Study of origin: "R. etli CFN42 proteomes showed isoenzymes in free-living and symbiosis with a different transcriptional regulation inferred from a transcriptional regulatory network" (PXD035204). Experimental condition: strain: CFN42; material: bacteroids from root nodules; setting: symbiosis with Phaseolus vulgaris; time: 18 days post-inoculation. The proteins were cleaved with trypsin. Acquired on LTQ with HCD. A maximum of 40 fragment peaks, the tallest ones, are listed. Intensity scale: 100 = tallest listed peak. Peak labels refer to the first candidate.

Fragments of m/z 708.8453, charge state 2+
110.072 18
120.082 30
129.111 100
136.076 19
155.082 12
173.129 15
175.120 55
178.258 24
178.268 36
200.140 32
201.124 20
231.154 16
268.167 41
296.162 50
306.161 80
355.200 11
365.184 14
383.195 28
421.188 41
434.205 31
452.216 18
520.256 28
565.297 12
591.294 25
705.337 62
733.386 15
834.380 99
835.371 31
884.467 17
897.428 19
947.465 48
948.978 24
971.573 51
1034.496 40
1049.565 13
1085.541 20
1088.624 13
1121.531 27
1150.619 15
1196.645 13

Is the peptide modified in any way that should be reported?
Yes, this peptide has cyclisation to pyroglutamate on the N-terminus.

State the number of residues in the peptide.
13 residues.

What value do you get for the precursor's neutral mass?
In daltons, 1415.676, from (m/z − 1.00728) × 2.

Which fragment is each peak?
834.380 y7 | 306.161 y2 | 705.337 y6 | 175.120 y1 | 296.162 b3 | 947.465 y8 | 268.167 a3 | 421.188 y3 | 1034.496 y9 | 383.195 b4 | 520.256 y4 | 1121.531 y10 | 591.294 y5 | 201.124 internal-IS | 897.428 b9 | 452.216 b5-H2O | 173.129 internal-IS-CO | 365.184 b4-H2O | 565.297 b6-H2O | 155.082 a2 | 355.200 a4

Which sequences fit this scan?
1) (pyro)-QAISSLENAVDMR	0.99

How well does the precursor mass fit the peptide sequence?
Taking 708.8430 as the calculated m/z, the error equals +3.2 ppm.

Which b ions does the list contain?
b3, b4 and b9.

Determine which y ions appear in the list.
y1, y2, y3, y4, y5, y6, y7, y8, y9 and y10.